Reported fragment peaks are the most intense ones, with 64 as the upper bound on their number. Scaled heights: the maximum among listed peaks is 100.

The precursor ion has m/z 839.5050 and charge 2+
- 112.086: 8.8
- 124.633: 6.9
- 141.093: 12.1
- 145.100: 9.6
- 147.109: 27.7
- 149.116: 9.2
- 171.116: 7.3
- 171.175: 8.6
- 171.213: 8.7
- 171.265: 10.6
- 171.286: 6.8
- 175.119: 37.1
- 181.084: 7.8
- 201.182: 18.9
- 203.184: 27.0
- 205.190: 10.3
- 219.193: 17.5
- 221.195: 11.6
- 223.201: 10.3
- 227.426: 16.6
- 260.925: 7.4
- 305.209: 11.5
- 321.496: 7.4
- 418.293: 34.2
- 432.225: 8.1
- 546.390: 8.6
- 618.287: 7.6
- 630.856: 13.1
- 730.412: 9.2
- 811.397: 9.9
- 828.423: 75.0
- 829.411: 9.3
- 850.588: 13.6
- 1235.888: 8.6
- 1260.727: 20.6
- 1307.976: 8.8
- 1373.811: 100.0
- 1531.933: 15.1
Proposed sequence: [iTRAQ8plex]-LK[iTRAQ8plex]PLGEQER
Certainty: 95%
Also possible: nothing close
Error: -4.8 ppm; Share of listed intensity explained: 36%; Bond coverage: 5 of 8; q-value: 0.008; Order not shown by the fragments: P3-L4, G5-E6, Q7-E8
Peak assignments:
112.086,Imm-R-17
175.119,y1
418.293,b1
432.225,y3
618.287,y5
630.856,y8^2+
811.397,y7-17
828.423,y7
850.588,b2
1260.727,y8

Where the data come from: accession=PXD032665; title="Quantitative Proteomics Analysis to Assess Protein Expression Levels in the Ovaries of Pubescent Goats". The sample comes from Capra hircus. Experimental condition: strain: Anhui white goat; material: ovary; itraq mix: prepubertal and pubertal ovaries. Peptides were produced with trypsin as the protease. Mass spectrometer: Q Exactive HF.